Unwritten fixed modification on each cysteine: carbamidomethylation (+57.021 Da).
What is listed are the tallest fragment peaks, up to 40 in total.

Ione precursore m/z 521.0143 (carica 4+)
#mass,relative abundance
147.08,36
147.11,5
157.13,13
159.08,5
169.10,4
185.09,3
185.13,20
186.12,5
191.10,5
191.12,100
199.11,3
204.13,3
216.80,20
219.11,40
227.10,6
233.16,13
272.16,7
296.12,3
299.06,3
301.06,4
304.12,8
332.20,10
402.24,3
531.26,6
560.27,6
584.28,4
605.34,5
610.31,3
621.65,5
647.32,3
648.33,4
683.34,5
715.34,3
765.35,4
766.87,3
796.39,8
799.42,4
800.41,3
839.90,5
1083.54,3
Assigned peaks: a2 at 191.12 | b2 at 219.11 | y1 at 147.08 | int LA at 185.13 | int LA-CO at 157.13 | b3 at 332.20 | y14 2+ at 796.39 | int LAS at 272.16 | y15 3+ at 560.27 | int PE at 227.10 | y14 3+ at 531.26 | y15 2+ at 839.90 | int GK at 186.12 | y17 3+ at 621.65 | y12 2+ at 683.34 | int AS at 159.08 | int PE-CO at 199.11 | int SP at 185.09
Possible identities: {"AFLASPEHMNRPINGNGKQ": "90%"}
Elemental formula: C89H141N29O27S; Theoretical neutral mass: 2080.0272 Da; Explained intensity: 72%; Bonds covered: 6 of 18; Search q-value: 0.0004; Taxon: Bos taurus; Residues the ladder does not order: A1-F2, P6-E7, H8-K18

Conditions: Source species: Bos taurus. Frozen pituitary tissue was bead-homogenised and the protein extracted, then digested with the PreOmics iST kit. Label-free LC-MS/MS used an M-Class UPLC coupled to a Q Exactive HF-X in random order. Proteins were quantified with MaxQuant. The sample: material: anterior pituitary; time: 21 weeks of age. The protease here was trypsin. Fragmentation was done with HCD.